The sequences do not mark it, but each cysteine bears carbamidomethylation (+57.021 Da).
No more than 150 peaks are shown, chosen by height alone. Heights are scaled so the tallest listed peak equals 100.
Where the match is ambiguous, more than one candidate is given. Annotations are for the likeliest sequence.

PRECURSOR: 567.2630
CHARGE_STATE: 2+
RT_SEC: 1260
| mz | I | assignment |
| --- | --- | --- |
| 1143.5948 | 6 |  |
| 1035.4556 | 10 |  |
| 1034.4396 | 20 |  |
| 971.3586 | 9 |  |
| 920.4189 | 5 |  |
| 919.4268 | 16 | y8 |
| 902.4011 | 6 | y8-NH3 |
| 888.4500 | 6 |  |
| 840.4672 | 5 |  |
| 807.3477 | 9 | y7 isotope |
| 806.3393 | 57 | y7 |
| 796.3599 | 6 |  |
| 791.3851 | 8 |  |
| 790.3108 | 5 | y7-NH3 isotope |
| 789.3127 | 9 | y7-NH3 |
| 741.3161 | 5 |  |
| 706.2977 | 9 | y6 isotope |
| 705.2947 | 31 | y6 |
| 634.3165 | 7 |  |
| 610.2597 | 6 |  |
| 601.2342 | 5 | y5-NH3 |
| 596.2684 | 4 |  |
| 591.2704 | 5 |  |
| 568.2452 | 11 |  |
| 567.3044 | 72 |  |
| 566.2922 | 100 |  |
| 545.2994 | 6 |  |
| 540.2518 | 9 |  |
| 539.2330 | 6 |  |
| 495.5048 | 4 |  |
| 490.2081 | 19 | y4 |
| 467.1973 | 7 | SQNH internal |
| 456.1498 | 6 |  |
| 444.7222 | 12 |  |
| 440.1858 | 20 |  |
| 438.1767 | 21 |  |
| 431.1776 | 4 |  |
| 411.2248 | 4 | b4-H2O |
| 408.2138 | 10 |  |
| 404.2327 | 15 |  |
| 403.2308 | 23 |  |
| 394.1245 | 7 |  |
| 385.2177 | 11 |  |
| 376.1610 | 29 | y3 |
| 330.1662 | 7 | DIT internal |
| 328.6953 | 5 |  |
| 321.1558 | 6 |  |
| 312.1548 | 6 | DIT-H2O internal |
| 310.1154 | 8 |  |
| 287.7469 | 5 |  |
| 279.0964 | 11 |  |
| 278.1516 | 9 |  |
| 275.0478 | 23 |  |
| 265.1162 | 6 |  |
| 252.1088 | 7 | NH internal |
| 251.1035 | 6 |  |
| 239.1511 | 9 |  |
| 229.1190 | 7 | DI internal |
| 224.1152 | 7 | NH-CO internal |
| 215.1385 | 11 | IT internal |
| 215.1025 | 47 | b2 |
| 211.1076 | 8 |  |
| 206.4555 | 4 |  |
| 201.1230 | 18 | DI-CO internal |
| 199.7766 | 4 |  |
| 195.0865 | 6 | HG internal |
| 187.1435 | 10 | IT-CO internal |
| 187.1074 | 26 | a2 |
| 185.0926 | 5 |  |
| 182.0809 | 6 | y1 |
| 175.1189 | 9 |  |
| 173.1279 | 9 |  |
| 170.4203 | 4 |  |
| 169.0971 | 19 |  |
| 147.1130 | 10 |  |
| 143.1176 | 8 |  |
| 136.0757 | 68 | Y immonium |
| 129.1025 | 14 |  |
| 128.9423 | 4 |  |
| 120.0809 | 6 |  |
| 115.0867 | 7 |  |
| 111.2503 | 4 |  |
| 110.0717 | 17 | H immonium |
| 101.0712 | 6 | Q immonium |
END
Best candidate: VDITSQNHGY
ID confidence: near certain
Mods: none; Formula: C48H72N14O18; Matched intensity: 41%; Cleavages seen: 6 of 9; Measured neutral mass: 1132.511 Da; Specificity: one end was not made by the enzyme; Residues the ladder does not order: V1-D2, S5-Q6, H8-G9

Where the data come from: The peptides result from digestion with trypsin. Acquired on Q Exactive HF with HCD.